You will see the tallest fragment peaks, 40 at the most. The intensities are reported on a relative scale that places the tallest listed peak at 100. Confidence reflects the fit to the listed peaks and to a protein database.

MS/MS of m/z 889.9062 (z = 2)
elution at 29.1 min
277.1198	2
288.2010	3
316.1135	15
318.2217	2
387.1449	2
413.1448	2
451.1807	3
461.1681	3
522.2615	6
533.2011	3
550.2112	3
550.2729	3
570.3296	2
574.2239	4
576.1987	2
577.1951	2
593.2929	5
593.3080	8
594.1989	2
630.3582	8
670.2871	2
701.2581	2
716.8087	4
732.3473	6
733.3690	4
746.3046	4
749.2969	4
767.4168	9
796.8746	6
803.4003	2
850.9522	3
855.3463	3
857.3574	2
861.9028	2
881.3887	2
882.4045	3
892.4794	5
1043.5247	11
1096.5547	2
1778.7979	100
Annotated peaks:
288.2010 y2
316.1135 b3
461.1681 b4-H2O
522.2615 y8²⁺
576.1987 b5-H2O
593.3080 y10²⁺
594.1989 b5
630.3582 y5
732.3473 y12²⁺
746.3046 b13²⁺
767.4168 y6
796.8746 y13²⁺
881.3887 precursor-NH3²⁺
1043.5247 y8
1096.5547 y9-H2O
1778.7979 precursor
Leading candidate: GEEYDAAFEHENVIR (prob. 0.99)
Molecular formula: C77H111N21O28
Calculated mass: 1777.7907 Da
Error: +4.0 ppm
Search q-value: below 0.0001
Species: Brucella abortus
Residues the ladder does not order: G1-E2, Y4-D5, F8-E9, E11-V13, I14-R15

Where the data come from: The sample under study is from Brucella abortus. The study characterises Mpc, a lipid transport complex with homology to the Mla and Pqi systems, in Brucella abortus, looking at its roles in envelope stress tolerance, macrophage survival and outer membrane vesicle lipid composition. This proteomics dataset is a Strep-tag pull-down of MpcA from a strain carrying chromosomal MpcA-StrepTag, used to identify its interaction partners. Conditions of this sample: material: cell lysate; extract: Strep-tag affinity pull-down of MpcA (MagStrep XT beads). Protease: trypsin. Acquired on timsTOF Pro.